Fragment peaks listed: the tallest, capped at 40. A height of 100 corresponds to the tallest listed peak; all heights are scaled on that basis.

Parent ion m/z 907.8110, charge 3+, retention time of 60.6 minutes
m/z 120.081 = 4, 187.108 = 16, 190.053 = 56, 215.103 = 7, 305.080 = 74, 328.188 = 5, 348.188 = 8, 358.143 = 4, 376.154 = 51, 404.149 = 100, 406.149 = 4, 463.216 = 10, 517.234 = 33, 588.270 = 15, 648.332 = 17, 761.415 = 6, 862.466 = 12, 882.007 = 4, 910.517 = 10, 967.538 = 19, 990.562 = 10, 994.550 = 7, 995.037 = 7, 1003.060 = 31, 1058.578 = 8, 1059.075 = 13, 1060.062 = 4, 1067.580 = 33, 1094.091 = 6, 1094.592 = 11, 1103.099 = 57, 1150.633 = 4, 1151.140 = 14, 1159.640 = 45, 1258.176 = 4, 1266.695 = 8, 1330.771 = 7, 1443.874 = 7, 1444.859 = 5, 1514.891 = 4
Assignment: [Acetyl]-M[Oxidation]DVLAEANGTFALNLLKTLGKDNSK (secure)
Elemental formula: C118H197N31O40S; Monoisotopic mass: 2720.4055 Da; Share of listed intensity explained: 94%; Bond coverage: 17 of 24; From protein: Serpin B6 (SERPINB6, P35237); Position in protein: 1-25; Species: Homo sapiens; Neutral mass: 2720.411 Da
Interpreted peaks: 120.081 (imm F), 187.108 (int(DV-CO)), 190.053 (b1), 215.103 (int(DV)), 305.080 (b2), 328.188 (int(DVL)), 348.188 (y3), 376.154 (a3), 404.149 (b3), 463.216 (y4), 517.234 (b4), 588.270 (b5), 648.332 (y6), 761.415 (y7), 862.466 (y8), 882.007 (y16 2+), 910.517 (y17 2+), 967.538 (y18 2+), 990.562 (y9), 994.550 (y19-NH3 2+), 1003.060 (y19 2+), 1058.578 (y20-H2O 2+), 1059.075 (y20-NH3 2+), 1067.580 (y20 2+), 1094.091 (y21-H2O 2+), 1094.592 (y21-NH3 2+), 1103.099 (y21 2+), 1150.633 (y22-H2O 2+), 1159.640 (y22 2+), 1258.176 (y24-NH3 2+), 1266.695 (y24 2+), 1330.771 (y12), 1514.891 (y14)

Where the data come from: The sample under study is from Homo sapiens. Cleavage enzyme: trypsin. Fragmentation was carried out by HCD.